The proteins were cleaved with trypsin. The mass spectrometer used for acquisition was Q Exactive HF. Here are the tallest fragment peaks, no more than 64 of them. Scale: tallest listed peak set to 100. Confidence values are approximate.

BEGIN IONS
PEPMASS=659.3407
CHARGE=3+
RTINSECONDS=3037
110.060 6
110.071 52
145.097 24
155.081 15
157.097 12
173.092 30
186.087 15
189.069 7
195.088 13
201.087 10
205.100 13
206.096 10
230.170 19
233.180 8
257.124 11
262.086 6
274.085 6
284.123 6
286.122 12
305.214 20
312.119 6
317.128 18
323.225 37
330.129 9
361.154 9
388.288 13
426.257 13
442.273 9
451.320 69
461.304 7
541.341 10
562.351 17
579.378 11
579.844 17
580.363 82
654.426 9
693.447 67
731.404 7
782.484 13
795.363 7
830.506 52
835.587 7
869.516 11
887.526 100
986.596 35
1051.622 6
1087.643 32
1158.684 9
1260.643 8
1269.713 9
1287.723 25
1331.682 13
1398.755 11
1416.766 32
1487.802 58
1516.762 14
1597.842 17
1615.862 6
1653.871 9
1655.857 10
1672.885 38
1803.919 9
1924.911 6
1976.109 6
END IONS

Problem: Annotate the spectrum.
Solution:
  110.07 imm H
  145.10 a2
  155.08 b2-18
  157.10 int. VG
  173.09 b2
  186.09 int. GQ
  189.07 int. MG
  195.09 int. GH
  201.09 int. AE
  257.12 int. GQA
  286.12 b3-18
  305.21 intact tag
  312.12 int. AEE-18
  317.13 int. MGQ
  330.13 int. AEE
  361.15 b4
  451.32 y1
  562.35 y2-18
  579.84 y8^2
  580.36 y2
  693.45 y3
  830.51 y4
  869.52 y5-18
  887.53 y5
  986.60 y6
  1087.64 y7
  1158.68 y8
  1269.71 y9-18
  1287.72 y9
  1398.76 y10-18
  1416.77 y10
  1487.80 y11
  1597.84 y12-18
  1615.86 y12
  1655.86 y13-17
  1672.89 y13
  1803.92 y14

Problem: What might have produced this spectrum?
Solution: ATMGQAEEATVGHIEK[TMTpro] (confidence 0.99)

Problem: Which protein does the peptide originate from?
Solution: A-kinase anchor protein 5 (Akap5, P24587), residues 412 to 427.

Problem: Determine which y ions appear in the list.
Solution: y1, y2, y3, y4, y5, y6, y7, y8, y9, y10, y11, y12, y13 and y14.

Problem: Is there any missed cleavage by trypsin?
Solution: None present.

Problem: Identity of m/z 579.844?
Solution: At m/z 579.844 the ion is y8^2, which denotes the last 8 residues (ATVGHIEK), charge 2+.